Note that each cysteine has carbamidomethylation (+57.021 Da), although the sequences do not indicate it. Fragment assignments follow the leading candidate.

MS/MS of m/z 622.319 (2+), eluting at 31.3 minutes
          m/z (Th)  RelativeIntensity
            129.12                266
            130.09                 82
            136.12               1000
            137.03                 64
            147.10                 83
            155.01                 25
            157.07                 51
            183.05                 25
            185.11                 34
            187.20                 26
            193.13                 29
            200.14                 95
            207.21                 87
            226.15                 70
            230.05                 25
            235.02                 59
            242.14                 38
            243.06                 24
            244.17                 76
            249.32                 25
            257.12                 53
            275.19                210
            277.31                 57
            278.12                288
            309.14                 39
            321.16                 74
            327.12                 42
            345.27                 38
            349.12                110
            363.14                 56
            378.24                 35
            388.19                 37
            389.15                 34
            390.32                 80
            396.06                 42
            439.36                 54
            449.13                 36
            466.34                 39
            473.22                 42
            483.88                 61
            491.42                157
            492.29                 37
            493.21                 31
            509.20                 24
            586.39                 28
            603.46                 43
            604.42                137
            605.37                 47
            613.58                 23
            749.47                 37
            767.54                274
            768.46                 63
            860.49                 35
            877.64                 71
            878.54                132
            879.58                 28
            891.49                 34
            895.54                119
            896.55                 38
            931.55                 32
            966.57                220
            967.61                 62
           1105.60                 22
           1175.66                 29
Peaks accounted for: [(136.12, "Imm-Y"), (278.12, "b3"), (767.54, "y6"), (129.12, "y1-H2O"), (966.57, "y8"), (275.19, "y2"), (491.42, "y4"), (604.42, "y5"), (878.54, "y7-NH3"), (895.54, "y7"), (349.12, "b4"), (147.10, "y1"), (390.32, "y3"), (321.16, "a4"), (768.46, "y6 isotope"), (967.61, "y8 isotope"), (483.88, "y8^2+"), (605.37, "y5 isotope"), (473.22, "y4-H2O"), (896.55, "y7 isotope"), (492.29, "y4 isotope"), (749.47, "y6-H2O"), (879.58, "y7-NH3 isotope"), (586.39, "y5-H2O")]
First choice: GGYAQYLTDKK
Confidence: very high, 99%
PTMs: none; Monoisotopic mass: 1242.6245 Da; Share of listed intensity explained: 67%; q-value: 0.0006; Protein's organism: Fusarium oxysporum

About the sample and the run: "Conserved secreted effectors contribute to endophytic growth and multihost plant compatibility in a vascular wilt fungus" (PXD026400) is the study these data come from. The sample derives from Fusarium oxysporum f. sp. lycopersici 4287. Apoplastic fluid or culture filtrate concentrated on 3 kDa cutoff Amicon columns, separated by SDS-PAGE, gel pieces excised and in-gel trypsin digested; LC-MS/MS on LTQ Orbitrap Elite. Experimental condition: strain: 4287; extract: secreted proteins, 3 kDa cutoff concentrate, in-gel trypsin digest. Enzyme used for proteolysis: trypsin. Data acquired on LTQ Orbitrap Elite. The fragment scans are low resolution (about ±0.5 m/z).